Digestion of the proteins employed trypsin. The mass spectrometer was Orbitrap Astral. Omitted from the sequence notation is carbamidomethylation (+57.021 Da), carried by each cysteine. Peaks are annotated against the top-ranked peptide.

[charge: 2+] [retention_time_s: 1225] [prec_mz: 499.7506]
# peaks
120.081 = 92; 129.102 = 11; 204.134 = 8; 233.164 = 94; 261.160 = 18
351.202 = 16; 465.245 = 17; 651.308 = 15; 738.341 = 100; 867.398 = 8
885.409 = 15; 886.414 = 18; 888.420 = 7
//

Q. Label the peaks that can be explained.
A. 204.134 -> y2; 351.202 -> y3; 465.245 -> y4; 651.308 -> y6; 738.341 -> y7; 885.409 -> y8; 261.160 -> b2; 129.102 -> y1-H2O; 867.398 -> y8-H2O; 233.164 -> a2; 120.081 -> immonium F

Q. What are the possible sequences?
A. LFSGENFGK
Conf.: 99%
Runners-up: none

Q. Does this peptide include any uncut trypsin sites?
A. The peptide contains none.